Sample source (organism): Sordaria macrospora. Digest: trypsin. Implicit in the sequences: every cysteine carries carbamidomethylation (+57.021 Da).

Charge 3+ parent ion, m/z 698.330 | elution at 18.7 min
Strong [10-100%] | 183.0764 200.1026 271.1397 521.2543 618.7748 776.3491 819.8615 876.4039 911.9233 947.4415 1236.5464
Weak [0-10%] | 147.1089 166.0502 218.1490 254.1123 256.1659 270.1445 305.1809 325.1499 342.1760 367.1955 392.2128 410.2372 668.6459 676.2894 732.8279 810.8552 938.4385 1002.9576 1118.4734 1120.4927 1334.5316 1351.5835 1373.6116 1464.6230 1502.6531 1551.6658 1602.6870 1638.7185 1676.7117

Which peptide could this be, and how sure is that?
AQAALSSLDSNNREDESSAK
Match confidence: confident

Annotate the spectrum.
- 947.44: y18++
- 819.86: y15++
- 200.10: b2
- 911.92: y17++
- 876.40: y16++
- 271.14: b3
- 183.08: b2-NH3
- 776.35: y14++
- 618.77: y11++
- 1236.55: y11
- 521.25: y5
- 392.21: y4
- 342.18: b4
- 938.44: y18-H2O++
- 810.86: y15-H2O++
- 732.83: y13++
- 218.15: y2
- 676.29: y12++
- 1002.96: y19-NH3++
- 305.18: y3
- 1334.53: y12-NH3
- 256.17: AAL internal
- 325.15: b4-NH3
- 1638.72: y15
- 254.11: b3-NH3

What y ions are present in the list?
y2, y3, y4, y5, y11, y12, y13, y14, y15, y16, y17 and y18.

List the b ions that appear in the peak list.
b2, b3 and b4.

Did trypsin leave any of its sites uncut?
No cut occurred after R13, so the count is 1.

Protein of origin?
Nascent polypeptide-associated complex subunit alpha-like UBA domain-containing protein (SMACR_04835, A0A8S8ZVA1), residues 35 to 54.